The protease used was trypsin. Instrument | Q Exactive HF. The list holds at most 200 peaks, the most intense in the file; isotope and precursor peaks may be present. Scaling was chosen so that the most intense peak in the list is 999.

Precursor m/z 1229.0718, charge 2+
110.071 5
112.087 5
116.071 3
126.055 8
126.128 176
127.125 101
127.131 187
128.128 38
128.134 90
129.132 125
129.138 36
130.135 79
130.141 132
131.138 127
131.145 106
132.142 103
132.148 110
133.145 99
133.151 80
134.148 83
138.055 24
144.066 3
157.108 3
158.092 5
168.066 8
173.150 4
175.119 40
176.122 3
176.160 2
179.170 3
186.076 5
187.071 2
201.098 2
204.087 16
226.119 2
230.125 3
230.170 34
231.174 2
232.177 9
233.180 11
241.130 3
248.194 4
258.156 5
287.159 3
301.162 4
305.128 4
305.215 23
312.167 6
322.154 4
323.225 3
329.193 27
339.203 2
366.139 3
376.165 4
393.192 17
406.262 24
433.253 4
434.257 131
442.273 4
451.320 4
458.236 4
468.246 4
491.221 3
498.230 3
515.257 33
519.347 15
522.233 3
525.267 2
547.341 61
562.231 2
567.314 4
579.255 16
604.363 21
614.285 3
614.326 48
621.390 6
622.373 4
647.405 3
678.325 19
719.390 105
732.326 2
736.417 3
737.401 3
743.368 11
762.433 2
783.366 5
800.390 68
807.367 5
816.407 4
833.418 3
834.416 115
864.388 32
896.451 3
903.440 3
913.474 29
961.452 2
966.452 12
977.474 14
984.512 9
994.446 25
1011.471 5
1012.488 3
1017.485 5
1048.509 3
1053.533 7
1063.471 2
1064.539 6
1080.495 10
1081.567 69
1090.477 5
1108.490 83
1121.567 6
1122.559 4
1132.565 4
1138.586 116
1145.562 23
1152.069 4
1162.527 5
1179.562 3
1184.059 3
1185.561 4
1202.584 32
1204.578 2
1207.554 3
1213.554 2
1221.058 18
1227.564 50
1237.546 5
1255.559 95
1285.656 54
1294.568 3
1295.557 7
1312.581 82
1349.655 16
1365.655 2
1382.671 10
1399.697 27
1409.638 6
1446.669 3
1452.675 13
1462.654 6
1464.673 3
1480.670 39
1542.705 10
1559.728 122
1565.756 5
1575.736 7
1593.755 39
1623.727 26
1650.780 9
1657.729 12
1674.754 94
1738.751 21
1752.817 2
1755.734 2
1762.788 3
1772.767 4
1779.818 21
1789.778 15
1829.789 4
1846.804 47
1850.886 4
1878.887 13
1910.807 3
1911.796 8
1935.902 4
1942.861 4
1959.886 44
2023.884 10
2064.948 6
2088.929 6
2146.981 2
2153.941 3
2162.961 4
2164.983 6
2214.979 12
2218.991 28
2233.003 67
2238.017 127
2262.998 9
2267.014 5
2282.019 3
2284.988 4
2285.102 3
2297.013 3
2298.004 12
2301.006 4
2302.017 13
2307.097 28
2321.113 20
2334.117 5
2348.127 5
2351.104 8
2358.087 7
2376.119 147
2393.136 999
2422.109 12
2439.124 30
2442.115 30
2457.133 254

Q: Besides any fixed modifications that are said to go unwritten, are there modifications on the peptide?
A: Yes, it has a TMTpro tag on the N-terminus, carbamidomethylation on C6 and oxidation on M19.

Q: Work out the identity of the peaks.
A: 175.12 is y(1) +R, 322.15 is y(2) +M[Oxidation], 393.19 is y(3) +A, 522.23 is y(4) +E, 579.26 is y(5) +G, 678.33 is y(6) +V, 807.37 is y(7) +E, 864.39 is y(8) +G, 977.47 is y(9) +L, 1048.51 is y(10) +A, 1145.56 is y(11) +P, 1202.58 is y(12) +G, 1349.66 is y(13) +F, 1623.73 is y(15) +C[Carbamidomethyl]N, 1738.75 is y(16) +D, 1910.81 is y(18) +GD, 2023.88 is y(19) +L, 434.26 is b(1) +[TMTpro]-E, 547.34 is b(2) +L, 604.36 is b(3) +G, 719.39 is b(4) +D, 834.42 is b(5) +D, 994.45 is b(6) +C[Carbamidomethyl], 1108.49 is b(7) +N, 1255.56 is b(8) +F, 1312.58 is b(9) +G, 1409.64 is b(10) +P, 1480.67 is b(11) +A, 1593.76 is b(12) +L, 1650.78 is b(13) +G, 1779.82 is b(14) +E, 1878.89 is b(15) +V, 1935.90 is b(16) +G, 2064.95 is b(17) +E, 157.11 is y(1)-H2O, 158.09 is y(1)-NH3, 258.16 is y(2)-CH4SO, 305.13 is y(2)-NH3, 329.19 is y(3)-CH4SO, 376.17 is y(3)-NH3, 458.24 is y(4)-CH4SO, 515.26 is y(5)-CH4SO, 562.23 is y(5)-NH3, 614.33 is y(6)-CH4SO, 743.37 is y(7)-CH4SO, 800.39 is y(8)-CH4SO, 913.47 is y(9)-CH4SO, 984.51 is y(10)-CH4SO, 1081.57 is y(11)-CH4SO, 1138.59 is y(12)-CH4SO, 1185.56 is y(12)-NH3, 1285.66 is y(13)-CH4SO, 1399.70 is y(14)-CH4SO, 1446.67 is y(14)-NH3, 1559.73 is y(15)-CH4SO, 1674.75 is y(16)-CH4SO, 1789.78 is y(17)-CH4SO, 1846.80 is y(18)-CH4SO, 1959.89 is y(19)-CH4SO, 816.41 is b(5)-H2O, 1090.48 is b(7)-H2O, 1237.55 is b(8)-H2O, 1294.57 is b(9)-H2O, 1295.56 is b(9)-NH3, 1462.65 is b(11)-H2O, 1575.74 is b(12)-H2O, 1762.79 is b(14)-NH3, 406.26 is a(1), 519.35 is a(2), 966.45 is a(6), 1080.50 is a(7), 1227.56 is a(8), 1452.68 is a(11), 1565.76 is a(12), 1850.89 is a(15), 2457.13 is precursor, 226.12 is internal GPA, 339.20 is internal GPAL, 468.25 is internal PALGE, 567.31 is internal PALGEV, 112.09 is R-NH3 immonium, 305.22 is tag ion, 126.13 is reporter, 127.13 is reporter, 127.13 is reporter, 128.13 is reporter, 128.13 is reporter, 129.13 is reporter, 129.14 is reporter, 130.14 is reporter, 130.14 is reporter, 131.14 is reporter, 131.15 is reporter, 132.14 is reporter, 132.15 is reporter, 133.15 is reporter, 133.15 is reporter, 134.15 is reporter, 176.12 is y(1) isotope

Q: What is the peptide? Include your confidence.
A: [TMTpro]-ELGDDC[Carbamidomethyl]NFGPALGEVGEAM[Oxidation]R (firm, 99%)

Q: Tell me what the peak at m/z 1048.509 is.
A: The peak at m/z 1048.509 is y(10): the last 10 residues (ALGEVGEAMR), charge 1+.

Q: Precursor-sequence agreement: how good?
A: The expected m/z is 1229.0709, making the error +0.7 ppm.

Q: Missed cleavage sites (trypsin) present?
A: No, none.

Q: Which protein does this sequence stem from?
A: Endophilin-A1 (Sh3gl2, O35179), residues 103 to 122.